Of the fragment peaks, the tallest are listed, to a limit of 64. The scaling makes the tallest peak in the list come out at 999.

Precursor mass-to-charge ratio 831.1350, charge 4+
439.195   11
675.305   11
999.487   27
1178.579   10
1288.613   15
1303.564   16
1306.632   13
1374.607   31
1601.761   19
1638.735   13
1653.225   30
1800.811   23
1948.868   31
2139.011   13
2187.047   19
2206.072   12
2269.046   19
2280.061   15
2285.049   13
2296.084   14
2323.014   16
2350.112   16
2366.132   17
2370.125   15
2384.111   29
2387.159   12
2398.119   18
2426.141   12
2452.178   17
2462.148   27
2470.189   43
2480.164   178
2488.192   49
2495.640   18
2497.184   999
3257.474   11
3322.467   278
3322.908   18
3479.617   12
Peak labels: 675.305 is y5; 999.487 is y8 +PNL; 1800.811 is y14; 1303.564 is b11; 1374.607 is b12 +A; 1948.868 is b16; 2323.014 is b19 +LNM[+15.9949]
Call: ADNNFNKEQQNAFYEILNM[+15.9949]PNLNEEQR with a sodium ion in place of a proton (+21.982 Da) (unlocalised)
Confidence in the match: uncertain, 40%
Could also be: other, uncertain, 60%

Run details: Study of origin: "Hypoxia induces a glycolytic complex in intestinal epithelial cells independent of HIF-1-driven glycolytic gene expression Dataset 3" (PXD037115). Source species: Homo sapiens. The sample: strain: Caco-2; material: cells. Protein cleavage by trypsin. MS instrument: Q Exactive. Processing: isotope clusters collapsed and converted to charge 1; other peaks left as measured.